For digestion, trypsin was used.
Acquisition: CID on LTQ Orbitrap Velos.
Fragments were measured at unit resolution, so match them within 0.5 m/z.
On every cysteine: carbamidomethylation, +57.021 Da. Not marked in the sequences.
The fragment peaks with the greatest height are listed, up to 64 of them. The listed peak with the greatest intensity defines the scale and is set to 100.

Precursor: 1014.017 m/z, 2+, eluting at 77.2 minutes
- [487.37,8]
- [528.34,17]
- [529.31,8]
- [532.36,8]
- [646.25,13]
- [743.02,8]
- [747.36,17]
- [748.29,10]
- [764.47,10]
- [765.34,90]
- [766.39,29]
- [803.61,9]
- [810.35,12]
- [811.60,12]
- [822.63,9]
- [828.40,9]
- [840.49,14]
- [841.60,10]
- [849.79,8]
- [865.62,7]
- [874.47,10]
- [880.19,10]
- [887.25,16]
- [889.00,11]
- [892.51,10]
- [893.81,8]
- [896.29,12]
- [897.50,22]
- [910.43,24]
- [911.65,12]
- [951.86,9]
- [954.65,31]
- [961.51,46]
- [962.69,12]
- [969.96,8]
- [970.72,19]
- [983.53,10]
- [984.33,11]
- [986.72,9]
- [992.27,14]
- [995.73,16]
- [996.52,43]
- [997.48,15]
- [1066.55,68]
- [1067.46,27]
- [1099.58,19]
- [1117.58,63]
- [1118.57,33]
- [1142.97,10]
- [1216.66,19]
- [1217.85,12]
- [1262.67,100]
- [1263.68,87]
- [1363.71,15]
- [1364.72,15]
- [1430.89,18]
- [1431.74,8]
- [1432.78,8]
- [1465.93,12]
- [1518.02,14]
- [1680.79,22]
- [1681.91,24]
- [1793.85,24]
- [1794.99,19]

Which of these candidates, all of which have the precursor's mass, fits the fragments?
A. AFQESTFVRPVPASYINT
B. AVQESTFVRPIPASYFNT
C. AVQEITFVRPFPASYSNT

A - AFQESTFVRPVPASYINT. Matched b and y ion counts: 16 for A, 3 for B and 4 for C.

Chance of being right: 99%
Peaks accounted for: 646.25 b6-H2O; 747.36 y7-H2O; 748.29 y7-H2O isotope; 765.34 y7; 766.39 y7 isotope; 892.51 b8-H2O; 897.50 b16++; 910.43 b8; 954.65 b17++; 961.51 y9; 962.69 y9 isotope; 1066.55 b9; 1067.46 b9 isotope; 1099.58 y10-H2O; 1117.58 y10; 1118.57 y10 isotope; 1216.66 y11; 1217.85 y11 isotope; 1262.67 b11; 1263.68 b11 isotope; 1363.71 y12; 1364.72 y12 isotope; 1680.79 b15 or y15; 1793.85 b16; 1794.99 b16 isotope